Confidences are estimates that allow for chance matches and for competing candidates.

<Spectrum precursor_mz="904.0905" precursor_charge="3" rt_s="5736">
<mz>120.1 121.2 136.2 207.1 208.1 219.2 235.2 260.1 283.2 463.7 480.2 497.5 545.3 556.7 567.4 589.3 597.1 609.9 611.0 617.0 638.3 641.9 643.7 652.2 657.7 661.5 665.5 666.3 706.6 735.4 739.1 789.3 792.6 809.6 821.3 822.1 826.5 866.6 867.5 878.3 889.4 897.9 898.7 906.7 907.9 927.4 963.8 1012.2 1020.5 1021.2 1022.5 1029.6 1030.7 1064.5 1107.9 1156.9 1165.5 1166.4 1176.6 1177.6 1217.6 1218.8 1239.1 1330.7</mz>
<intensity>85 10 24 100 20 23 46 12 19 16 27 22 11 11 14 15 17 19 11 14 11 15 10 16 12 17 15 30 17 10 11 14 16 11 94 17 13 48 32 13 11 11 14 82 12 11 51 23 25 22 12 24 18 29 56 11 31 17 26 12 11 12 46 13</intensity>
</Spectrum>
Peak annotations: 120.1 = immonium F | 136.2 = immonium Y | 207.1 = a2 | 219.2 = y3^2 | 235.2 = b2 | 597.1 = y10^2 | 661.5 = y11^2 | 665.5 = y5 | 735.4 = y12^2 | 792.6 = y13^2 | 821.3 = y14^2 | 963.8 = y17^2 | 1020.5 = y18^2 | 1107.9 = y20^2 | 1165.5 = y21^2 | 1239.1 = y22^2
Interpretation: SFFDSSNDGIGDFEGLTQKLDYVR (0.99)
Mods: none
Formula: C120H176N30O42
Mass error: -2.3 ppm
Intensity explained: 43%
Cleavages seen: 12 of 23
From protein: Maltokinase (treS, A0A1S1P8L9)
Location: 22-45
Protein's organism: Methylorubrum extorquens
Neutral mass: 2709.250 Da

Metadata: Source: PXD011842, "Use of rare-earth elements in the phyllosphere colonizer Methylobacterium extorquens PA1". Species: Methylorubrum extorquens PA1. The sample: strain: PA1; material: bacterial cells. The proteins were cleaved with trypsin. Spectra were recorded on Orbitrap Fusion using HCD fragmentation. Fragment tolerance: 0.5 m/z.